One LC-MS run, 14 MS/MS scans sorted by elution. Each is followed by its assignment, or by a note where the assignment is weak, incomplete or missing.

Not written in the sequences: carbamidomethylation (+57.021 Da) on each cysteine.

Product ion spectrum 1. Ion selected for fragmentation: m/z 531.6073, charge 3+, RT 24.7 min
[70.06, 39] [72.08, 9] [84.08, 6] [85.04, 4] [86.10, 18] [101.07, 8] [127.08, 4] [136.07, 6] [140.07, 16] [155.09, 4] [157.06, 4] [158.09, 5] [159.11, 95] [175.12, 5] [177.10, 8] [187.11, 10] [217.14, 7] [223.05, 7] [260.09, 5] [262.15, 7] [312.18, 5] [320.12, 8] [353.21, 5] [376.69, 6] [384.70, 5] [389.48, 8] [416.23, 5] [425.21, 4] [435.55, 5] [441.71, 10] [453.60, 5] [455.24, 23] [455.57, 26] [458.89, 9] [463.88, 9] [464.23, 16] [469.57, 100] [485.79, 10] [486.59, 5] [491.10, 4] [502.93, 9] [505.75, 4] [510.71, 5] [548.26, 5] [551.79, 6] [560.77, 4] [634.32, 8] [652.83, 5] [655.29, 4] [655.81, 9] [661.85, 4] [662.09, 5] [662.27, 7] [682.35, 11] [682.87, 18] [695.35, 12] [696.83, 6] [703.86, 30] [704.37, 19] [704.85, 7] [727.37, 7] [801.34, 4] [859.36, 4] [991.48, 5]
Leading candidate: no confident match
Neutral mass: 1591.800 Da

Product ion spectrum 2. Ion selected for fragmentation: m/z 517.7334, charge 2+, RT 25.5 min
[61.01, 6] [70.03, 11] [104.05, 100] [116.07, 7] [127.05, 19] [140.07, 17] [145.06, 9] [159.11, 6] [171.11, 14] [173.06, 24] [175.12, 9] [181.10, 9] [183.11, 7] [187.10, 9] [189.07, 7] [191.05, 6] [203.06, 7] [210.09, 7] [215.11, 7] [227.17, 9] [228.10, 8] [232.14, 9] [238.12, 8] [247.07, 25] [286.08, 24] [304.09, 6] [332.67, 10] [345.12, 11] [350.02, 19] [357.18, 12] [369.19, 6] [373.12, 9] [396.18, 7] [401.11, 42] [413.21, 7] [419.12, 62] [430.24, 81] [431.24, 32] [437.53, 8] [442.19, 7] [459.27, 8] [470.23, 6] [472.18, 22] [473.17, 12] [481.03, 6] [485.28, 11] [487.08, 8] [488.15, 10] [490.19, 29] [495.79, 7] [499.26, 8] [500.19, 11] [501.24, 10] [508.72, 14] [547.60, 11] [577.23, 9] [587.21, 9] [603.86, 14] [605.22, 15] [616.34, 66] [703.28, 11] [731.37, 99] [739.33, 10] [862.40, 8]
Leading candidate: N[Deamidated]GMDVSPTGR [near certain, 98%]
PTMs: deamidation on N1 | Monoisotopic mass: 1033.4499 Da | Precursor error: +2.3 ppm | Share of listed intensity explained: 57% | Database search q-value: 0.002 | Neutral mass: 1033.452 Da
Interpreted peaks:
104.05: Imm-M
731.37: y7
430.24: y4
616.34: y6
419.12: b4
401.11: b4-H2O
286.08: b3-H2O
173.06: b2
605.22: b6
508.72: prec-H2O^2
357.18: y7-H2O^2
145.06: a2
232.14: y2
175.12: y1
577.23: a6
587.21: b6-H2O
862.40: y8
499.26: y5-H2O
413.21: y4-NH3
189.07: int. GM
304.09: b3

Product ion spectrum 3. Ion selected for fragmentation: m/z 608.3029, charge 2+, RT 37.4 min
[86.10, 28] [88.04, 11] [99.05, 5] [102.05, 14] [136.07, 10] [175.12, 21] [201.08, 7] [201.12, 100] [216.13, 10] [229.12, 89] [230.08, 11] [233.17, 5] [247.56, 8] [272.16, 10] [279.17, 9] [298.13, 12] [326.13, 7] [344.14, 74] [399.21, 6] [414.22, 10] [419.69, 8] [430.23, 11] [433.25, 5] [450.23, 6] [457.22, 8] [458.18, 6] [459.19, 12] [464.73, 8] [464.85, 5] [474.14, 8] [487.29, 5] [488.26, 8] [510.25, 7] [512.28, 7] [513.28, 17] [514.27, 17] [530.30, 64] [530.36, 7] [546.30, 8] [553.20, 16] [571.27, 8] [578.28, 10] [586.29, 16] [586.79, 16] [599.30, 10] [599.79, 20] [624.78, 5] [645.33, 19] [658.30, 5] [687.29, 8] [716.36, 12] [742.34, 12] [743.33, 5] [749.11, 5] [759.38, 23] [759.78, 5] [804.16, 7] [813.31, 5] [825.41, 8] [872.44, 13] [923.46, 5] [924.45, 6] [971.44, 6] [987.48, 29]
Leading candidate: DLDLNDPSK[Carbamyl]R [very likely, 90%]
PTMs: carbamylation on K9 | Monoisotopic mass: 1214.5891 Da | Precursor error: +1.7 ppm | Share of listed intensity explained: 59% | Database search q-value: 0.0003 | Neutral mass: 1214.591 Da
Interpreted peaks:
201.12: a2
229.12: b2
344.14: b3
530.30: y4
987.48: y8
86.10: Imm-L/I
759.38: y6
175.12: y1
599.79: prec-NH3^2
645.33: y5
513.28: y4-NH3
872.44: y7
742.34: y6-NH3
599.30: prec-H2O^2
457.22: b4
571.27: b5
512.28: y4-H2O
458.18: int. DLND
433.25: y3

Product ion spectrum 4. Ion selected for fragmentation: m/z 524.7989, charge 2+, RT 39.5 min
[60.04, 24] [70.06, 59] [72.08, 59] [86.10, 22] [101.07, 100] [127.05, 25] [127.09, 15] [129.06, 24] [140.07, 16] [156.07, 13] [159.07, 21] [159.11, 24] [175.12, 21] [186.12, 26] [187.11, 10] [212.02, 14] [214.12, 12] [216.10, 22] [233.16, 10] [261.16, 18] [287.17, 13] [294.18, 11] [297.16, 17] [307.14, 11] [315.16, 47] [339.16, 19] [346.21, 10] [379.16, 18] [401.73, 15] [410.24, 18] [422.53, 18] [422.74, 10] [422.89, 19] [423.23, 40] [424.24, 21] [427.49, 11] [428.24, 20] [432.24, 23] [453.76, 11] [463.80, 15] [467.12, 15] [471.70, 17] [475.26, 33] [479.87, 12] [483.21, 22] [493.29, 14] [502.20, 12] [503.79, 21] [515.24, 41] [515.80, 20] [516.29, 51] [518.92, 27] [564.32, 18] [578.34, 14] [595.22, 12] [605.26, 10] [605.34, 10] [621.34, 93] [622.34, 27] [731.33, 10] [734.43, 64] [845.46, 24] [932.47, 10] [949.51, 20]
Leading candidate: VSQIGAFK[Carbamyl]R [very likely, 90%]
PTMs: carbamylation on K8 | Monoisotopic mass: 1047.5825 Da | Precursor error: +0.7 ppm | Share of listed intensity explained: 52% | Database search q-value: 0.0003 | Neutral mass: 1047.583 Da
Interpreted peaks:
101.07: Imm-Q
621.34: y5
734.43: y6
72.08: Imm-V
516.29: prec-NH3^2
315.16: b3
423.23: y7-NH3^2
475.26: y8^2
60.04: Imm-S
845.46: y7-NH3
159.11: a2
86.10: Imm-L/I
216.10: int. SQ
175.12: y1
428.24: b4
515.80: prec-H2O^2
949.51: y8
410.24: b4-H2O
564.32: y4
297.16: b3-H2O
493.29: y3
287.17: a3
187.11: b2

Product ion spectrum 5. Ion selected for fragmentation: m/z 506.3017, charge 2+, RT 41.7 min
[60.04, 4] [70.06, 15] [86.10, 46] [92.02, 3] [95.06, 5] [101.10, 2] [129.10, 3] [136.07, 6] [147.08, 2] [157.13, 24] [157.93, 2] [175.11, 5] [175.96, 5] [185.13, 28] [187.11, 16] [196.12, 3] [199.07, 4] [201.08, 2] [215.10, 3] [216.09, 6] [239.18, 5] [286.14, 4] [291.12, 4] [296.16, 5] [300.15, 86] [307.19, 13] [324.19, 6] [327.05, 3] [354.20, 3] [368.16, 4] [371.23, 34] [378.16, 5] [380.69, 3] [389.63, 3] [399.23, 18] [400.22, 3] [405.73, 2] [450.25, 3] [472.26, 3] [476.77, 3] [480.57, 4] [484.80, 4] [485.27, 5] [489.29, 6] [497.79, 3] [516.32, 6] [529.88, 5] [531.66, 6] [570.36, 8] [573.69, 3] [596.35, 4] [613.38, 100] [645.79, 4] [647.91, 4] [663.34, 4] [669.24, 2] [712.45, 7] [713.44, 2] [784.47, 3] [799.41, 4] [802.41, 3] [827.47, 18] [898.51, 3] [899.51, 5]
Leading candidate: LADVPGK[Carbamyl]IR [very likely, 90%]
PTMs: carbamylation on K7 | Monoisotopic mass: 1010.5873 Da | Precursor error: +1.5 ppm | Share of listed intensity explained: 72% | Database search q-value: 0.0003 | Neutral mass: 1010.589 Da
Interpreted peaks:
613.38: y5
300.15: b3
86.10: Imm-L/I
371.23: a4
185.13: b2
157.13: a2
827.47: y7
399.23: b4
187.11: int. DV-CO
70.06: Imm-P
307.19: y5^2
712.45: y6
516.32: y4
596.35: y5-NH3
286.14: int. ADV
497.79: prec-NH3^2
215.10: int. DV
898.51: y8
354.20: b7-NH3^2
405.73: y7-NH3^2

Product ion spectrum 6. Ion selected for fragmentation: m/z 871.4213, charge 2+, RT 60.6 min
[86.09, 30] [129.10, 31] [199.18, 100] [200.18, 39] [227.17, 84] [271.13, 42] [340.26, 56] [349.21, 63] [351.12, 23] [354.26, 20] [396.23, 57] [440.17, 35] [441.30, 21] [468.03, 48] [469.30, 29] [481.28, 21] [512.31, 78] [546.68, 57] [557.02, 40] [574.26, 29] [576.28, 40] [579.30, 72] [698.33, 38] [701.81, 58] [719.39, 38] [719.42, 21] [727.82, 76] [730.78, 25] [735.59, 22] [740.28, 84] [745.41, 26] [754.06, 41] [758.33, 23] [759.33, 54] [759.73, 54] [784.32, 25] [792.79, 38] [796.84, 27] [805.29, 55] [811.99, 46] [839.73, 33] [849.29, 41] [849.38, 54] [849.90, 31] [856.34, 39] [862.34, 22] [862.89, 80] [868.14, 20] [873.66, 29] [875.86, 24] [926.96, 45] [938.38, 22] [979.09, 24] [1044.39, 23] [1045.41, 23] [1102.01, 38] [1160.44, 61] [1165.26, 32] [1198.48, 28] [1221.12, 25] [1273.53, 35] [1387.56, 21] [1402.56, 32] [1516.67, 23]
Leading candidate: IIIEIDEEADTETTK and a sodium ion in place of a proton (+21.982 Da), position not fixed by the fragments [very likely, 90%]
Neutral mass: 1740.828 Da
Interpreted peaks:
199.18: a2
227.17: b2
862.89: prec-NH3^2
579.30: y5
349.21: y3
1160.44: y10
701.81: y12^2
340.26: b3
1273.53: y11
1402.56: y12
129.10: y1-H2O
86.09: Imm-L/I
469.30: b4
1045.41: y9
758.33: y13^2
441.30: a4

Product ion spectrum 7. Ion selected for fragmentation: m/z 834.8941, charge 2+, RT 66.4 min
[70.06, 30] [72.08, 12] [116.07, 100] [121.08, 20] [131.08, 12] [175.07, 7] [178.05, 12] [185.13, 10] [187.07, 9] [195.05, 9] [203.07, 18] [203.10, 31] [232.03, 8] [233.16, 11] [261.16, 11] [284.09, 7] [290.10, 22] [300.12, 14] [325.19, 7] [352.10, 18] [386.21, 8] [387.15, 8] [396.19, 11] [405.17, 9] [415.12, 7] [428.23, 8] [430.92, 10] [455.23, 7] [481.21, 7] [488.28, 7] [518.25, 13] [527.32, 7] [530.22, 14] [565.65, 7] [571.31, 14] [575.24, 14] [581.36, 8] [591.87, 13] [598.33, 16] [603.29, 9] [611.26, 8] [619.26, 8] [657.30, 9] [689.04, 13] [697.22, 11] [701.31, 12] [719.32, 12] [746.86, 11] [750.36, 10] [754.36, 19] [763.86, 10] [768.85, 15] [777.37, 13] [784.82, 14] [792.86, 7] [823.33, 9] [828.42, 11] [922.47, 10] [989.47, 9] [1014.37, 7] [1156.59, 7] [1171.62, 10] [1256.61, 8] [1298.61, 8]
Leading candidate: LFEQLM[Oxidation]TAGTGVSDSP [very likely, 85%]; alternatively none of these [long shot, 15%]
PTMs: oxidation on M6 | Monoisotopic mass: 1667.7713 Da | Precursor error: +1.4 ppm | Share of listed intensity explained: 33% | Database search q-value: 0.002 | Neutral mass: 1667.774 Da
Interpreted peaks:
116.07: y1
203.10: y2
70.06: Imm-P
300.12: y3-H2O
518.25: b4
719.32: y8
701.31: y8-H2O
72.08: Imm-V
233.16: a2
261.16: b2
989.47: b9-H2O
405.17: y4
387.15: y4-H2O

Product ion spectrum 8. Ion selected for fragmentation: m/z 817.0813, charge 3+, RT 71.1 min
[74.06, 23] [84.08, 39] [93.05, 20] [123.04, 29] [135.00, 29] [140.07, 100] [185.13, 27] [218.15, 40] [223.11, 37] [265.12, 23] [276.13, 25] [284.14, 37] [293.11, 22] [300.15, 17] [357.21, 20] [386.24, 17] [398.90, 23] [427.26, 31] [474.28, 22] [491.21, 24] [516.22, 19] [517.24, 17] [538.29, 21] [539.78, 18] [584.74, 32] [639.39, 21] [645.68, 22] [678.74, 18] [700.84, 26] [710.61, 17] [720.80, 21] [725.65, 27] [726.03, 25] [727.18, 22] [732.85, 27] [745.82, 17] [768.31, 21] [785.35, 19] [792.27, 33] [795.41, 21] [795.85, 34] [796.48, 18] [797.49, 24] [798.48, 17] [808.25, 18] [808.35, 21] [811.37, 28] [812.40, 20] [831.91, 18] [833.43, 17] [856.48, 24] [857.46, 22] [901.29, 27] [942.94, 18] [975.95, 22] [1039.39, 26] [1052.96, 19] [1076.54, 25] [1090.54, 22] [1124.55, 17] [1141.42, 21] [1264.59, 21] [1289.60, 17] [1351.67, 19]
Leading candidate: KVEQVLVGSCTN[Deamidated]GGYEDILPAAK [long shot, 30%]; alternatively none of these [likely, 70%]
Neutral mass: 2448.222 Da
Interpreted peaks:
218.15: y2
84.08: Imm-K-NH3
427.26: b8^2
1076.54: y10
856.48: y8
74.06: y1^2
975.95: b18^2
357.21: b3
796.48: b7
386.24: y4

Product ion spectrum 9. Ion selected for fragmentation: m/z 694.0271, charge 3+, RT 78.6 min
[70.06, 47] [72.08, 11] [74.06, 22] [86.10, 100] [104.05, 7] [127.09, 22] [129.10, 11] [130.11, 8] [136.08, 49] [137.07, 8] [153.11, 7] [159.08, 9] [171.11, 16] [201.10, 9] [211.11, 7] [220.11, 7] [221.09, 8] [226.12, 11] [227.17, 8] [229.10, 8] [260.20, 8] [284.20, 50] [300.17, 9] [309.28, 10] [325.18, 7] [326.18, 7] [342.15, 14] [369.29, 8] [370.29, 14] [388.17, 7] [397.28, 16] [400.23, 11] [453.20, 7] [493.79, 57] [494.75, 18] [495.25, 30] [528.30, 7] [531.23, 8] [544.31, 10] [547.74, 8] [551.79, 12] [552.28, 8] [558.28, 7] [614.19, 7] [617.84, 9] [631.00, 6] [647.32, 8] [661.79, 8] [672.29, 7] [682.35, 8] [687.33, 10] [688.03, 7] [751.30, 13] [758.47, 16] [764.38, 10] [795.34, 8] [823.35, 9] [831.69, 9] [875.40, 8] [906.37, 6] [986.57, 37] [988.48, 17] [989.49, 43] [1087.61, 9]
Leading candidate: AGYGGMDVAK[Carbamyl]TPMGTQIVLK [toss-up, 40%]; alternatively none of these [toss-up, 60%]
Neutral mass: 2079.059 Da
Interpreted peaks:
86.10: Imm-L/I
493.79: y9^2
136.08: Imm-Y
70.06: Imm-P
986.57: y9
74.06: y1^2
758.47: y7
171.11: int. VA
751.30: b8
72.08: Imm-V
544.31: y10^2
1087.61: y10
201.10: int. PM-CO
159.08: int. GT
221.09: int. GY
260.20: y2
661.79: b13^2
547.74: b11^2
229.10: int. PM
688.03: prec-H2O^3
104.05: Imm-M

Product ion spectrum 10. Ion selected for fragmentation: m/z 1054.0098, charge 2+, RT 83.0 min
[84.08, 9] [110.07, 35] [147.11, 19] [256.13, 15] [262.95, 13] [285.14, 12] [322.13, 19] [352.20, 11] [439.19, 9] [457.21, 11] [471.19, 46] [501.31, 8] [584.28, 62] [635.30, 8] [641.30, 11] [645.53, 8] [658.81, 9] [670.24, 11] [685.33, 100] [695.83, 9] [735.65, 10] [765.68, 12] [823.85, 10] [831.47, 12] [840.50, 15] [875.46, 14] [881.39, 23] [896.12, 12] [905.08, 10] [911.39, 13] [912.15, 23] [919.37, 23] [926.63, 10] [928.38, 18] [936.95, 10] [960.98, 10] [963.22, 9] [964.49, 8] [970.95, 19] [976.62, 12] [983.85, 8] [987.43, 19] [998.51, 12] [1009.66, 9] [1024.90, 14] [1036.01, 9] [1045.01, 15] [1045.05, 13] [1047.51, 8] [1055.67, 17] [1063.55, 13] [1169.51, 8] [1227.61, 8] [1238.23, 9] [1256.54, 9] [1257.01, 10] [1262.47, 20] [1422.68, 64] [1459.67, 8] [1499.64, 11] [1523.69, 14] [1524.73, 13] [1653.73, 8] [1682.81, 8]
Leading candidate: [Formyl]-SAFHLTPPAIYPGGSSAYDK [long shot, 20%]; alternatively S[Formyl]AFHLTPPAIYPGGSSAYDK [long shot, 20%]; alternatively none of these [toss-up, 60%]
Same sequence; the site is what is uncertain.
Neutral mass: 2106.005 Da
Interpreted peaks for the leading candidate:
685.33: b6
1422.68: y14
584.28: b5
471.19: b4
110.07: Imm-H
881.39: y9
147.11: y1
1045.01: prec-H2O^2
1524.73: b15
1063.55: b10
352.20: int. HLT
960.98: y18^2
84.08: Imm-K-NH3
1682.81: b17

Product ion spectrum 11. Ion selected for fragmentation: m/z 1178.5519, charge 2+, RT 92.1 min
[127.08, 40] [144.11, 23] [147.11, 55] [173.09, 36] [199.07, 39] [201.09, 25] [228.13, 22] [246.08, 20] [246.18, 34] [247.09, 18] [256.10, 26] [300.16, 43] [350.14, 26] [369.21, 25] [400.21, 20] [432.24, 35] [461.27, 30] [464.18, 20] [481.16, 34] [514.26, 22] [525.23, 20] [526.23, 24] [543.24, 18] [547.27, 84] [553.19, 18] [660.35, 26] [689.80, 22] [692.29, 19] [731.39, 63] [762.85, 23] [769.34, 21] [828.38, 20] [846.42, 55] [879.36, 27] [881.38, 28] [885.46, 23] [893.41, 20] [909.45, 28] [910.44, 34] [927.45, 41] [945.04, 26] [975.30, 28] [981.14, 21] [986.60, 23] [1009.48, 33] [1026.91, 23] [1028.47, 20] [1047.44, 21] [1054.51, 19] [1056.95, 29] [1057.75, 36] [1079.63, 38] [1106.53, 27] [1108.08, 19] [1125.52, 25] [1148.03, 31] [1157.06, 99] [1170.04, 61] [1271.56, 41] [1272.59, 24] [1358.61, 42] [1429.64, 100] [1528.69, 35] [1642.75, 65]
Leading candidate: EALNDK[Carbamyl]NVASDFYDALDGEVK [very likely, 90%]
PTMs: carbamylation on K6 | Monoisotopic mass: 2355.0866 Da | Precursor error: +1.1 ppm | Share of listed intensity explained: 48% | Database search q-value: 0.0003 | Neutral mass: 2355.089 Da
Interpreted peaks:
1429.64: y13
547.27: y5
1642.75: y15
731.39: y7
1170.04: prec-NH3^2
846.42: y8
147.11: y1
1358.61: y12
1271.56: y11
927.45: b8
173.09: a2
1528.69: y14
432.24: y4
910.44: b8-NH3
246.18: y2
1009.48: y9
909.45: b8-H2O
660.35: y6
201.09: b2
514.26: int. LNDK[Carbamyl]
1047.44: b19-NH3^2
828.38: b7
525.23: b5-H2O
543.24: b5

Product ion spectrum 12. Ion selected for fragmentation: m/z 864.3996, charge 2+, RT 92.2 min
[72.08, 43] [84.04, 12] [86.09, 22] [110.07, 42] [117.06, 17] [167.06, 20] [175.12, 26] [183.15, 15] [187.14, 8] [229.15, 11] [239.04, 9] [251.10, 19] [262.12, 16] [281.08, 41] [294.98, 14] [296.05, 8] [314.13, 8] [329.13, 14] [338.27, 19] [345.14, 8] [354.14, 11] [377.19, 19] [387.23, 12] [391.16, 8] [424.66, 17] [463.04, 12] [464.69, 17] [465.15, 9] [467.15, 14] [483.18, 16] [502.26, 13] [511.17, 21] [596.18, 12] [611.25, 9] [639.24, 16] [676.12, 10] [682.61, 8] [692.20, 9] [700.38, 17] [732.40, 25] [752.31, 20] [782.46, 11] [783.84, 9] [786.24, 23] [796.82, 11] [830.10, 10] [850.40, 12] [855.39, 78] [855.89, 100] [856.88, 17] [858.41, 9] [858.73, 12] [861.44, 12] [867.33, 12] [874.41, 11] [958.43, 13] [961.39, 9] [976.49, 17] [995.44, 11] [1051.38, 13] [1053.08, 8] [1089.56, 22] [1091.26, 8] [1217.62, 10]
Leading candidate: [Formyl]-HDTEQIDELLEAMR [toss-up, 55%]; alternatively none of these [toss-up, 45%]
Neutral mass: 1726.785 Da
Interpreted peaks:
855.89: prec-NH3^2
855.39: prec-H2O^2
110.07: Imm-H
281.08: b2
175.12: y1
732.40: y6
1089.56: y9
86.09: Imm-L/I
511.17: b4
752.31: b6
377.19: y3
976.49: y8
639.24: b5
483.18: a4
861.44: y7
867.33: b7
84.04: Imm-E-H2O
354.14: a3
1217.62: y10

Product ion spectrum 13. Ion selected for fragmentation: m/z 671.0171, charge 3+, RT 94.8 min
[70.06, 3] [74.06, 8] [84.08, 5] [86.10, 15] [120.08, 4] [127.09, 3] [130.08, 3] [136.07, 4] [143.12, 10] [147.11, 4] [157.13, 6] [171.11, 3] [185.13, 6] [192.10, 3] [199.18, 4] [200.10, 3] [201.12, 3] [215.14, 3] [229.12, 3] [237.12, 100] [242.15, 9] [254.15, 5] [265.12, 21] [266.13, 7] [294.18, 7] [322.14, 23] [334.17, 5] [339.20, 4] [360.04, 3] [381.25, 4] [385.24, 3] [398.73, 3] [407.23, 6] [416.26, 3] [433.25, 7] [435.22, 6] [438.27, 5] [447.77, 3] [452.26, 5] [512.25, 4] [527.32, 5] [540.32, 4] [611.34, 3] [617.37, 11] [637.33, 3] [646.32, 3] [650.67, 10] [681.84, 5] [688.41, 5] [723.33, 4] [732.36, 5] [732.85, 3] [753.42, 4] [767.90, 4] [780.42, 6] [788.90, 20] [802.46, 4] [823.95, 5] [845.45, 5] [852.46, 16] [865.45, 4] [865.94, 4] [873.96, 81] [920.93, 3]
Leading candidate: TYGILTAIHK[Carbamyl]FNDEAFK [very likely, 85%]; alternatively none of these [long shot, 15%]
PTMs: carbamylation on K10 | Monoisotopic mass: 2010.0211 Da | Precursor error: +4.2 ppm | Share of listed intensity explained: 65% | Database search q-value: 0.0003 | Neutral mass: 2010.029 Da
Interpreted peaks:
237.12: a2
873.96: y15^2
322.14: b3
265.12: b2
788.90: y13^2
86.10: Imm-L/I
74.06: y1^2
294.18: y2
435.22: b4
185.13: int. AI
157.13: int. AI-CO
407.23: a4
84.08: Imm-K-NH3
732.36: y12^2
845.45: y14^2
681.84: y11^2
334.17: int. YGI
723.33: y6
147.11: y1
512.25: y8-H2O^2
120.08: Imm-F
136.07: Imm-Y
865.45: y15-NH3^2
637.33: y10-H2O^2
215.14: int. LT
646.32: y10^2

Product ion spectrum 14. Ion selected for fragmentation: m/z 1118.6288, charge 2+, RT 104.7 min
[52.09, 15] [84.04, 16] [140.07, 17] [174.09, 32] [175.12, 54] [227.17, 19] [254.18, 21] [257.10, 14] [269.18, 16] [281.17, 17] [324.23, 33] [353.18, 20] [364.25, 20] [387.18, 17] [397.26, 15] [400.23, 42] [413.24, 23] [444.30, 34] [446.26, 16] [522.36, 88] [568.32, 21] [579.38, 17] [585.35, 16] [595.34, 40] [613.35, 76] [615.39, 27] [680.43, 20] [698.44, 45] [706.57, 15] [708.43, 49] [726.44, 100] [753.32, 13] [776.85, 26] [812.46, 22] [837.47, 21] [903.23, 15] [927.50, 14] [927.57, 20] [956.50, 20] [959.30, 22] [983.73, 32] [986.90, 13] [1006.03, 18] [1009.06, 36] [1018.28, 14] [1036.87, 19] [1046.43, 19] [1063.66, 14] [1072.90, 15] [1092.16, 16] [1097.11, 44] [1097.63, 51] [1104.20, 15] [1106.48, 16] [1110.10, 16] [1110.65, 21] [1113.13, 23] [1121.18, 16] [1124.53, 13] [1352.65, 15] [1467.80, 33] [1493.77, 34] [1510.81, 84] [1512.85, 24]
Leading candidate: LLIGESIPLDEEQALK[Carbamyl]GIVR [toss-up, 40%]; alternatively none of these [toss-up, 60%]
Neutral mass: 2235.243 Da
Interpreted peaks:
726.44: b7
1510.81: y13
613.35: b6
175.12: y1
708.43: b7-H2O
698.44: a7
595.34: b6-H2O
444.30: y4
1493.77: y13-NH3
324.23: int. IPL
615.39: y5
413.24: int. LIGE
812.46: y14^2
927.57: y8
227.17: b2
387.18: int. IGES
84.04: Imm-E-H2O
1110.10: prec-NH3^2

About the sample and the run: The sample material stems from Haloferax mediterranei ATCC 33500. The sample: strain: R-4 (ATCC 33500); material: membrane fraction (detergent micelles); genotype: wild type; treatment: anaerobic with 50 mM nitrate (denitrifying); time: 6 days anaerobic incubation; medium: 20% salt water with 0.5% yeast extract; extract: Triton X-100 solubilised membrane proteins; method: reversed-phase peptide LC, positive ESI QTOF, Auto MS/MS. Proteins were digested with trypsin. The fragments were produced by CID.